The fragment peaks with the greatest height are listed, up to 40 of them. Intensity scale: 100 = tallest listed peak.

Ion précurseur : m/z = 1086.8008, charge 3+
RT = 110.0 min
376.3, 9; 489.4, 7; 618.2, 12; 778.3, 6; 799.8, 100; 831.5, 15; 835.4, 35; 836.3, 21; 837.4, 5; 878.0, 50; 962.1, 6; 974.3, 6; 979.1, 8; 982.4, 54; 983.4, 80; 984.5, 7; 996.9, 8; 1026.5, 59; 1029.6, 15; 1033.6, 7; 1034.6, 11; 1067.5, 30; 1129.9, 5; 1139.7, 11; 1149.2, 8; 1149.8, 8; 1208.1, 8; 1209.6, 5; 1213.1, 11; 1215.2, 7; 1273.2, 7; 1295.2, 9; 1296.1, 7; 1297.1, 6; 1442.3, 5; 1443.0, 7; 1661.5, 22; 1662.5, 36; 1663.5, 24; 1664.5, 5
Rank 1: (+42.01)-MEDS(+79.97)MDMDMSPLRPQNYLFGC(+57.02)ELK(+229.16) (95%)
Modifications: acetylation on the N-terminus, phosphorylation on S4, carbamidomethylation on C21 and a TMT 6/10/11-plex tag on K24
Molecular formula: C132[13C]4H214N32[15N]O47PS5
Monoisotopic mass: 3257.3816 Da
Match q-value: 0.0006
Protein's organism: Homo sapiens
Measured neutral mass: 3257.381 Da
Residues whose order the peaks leave open: M1-M7, D8-M9, P11-R13, P14-L18
Fragment matches: 799.8 [y11++], 1026.5 [y15++], 982.4 [y6+], 835.4 [y5+], 1661.5 [b13+], 836.3 [y5+ isotope], 831.5 [b13++], 618.2 [y3+], 376.3 [y1+], 1295.2 [b10+], 1149.2 [y17++], 979.1 [b8-H3PO4+], 1208.1 [b9+], 1296.1 [b10+ isotope], 489.4 [y2+], 1033.6 [b17-H3PO4++], 962.1 [b7+], 778.3 [y4+], 1129.9 [b18-H2O++], 1442.3 [b23++]

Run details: Source organism: Homo sapiens. Sample conditions: strain: HEK293T; material: cells; extract: phosphopeptide enrichment (Fe-NTA); fraction: 6. The digesting enzyme was trypsin. The instrument in this experiment was Orbitrap Fusion Lumos; ions were fragmented by CID. Fragments were measured at unit resolution, so match them within 0.5 m/z.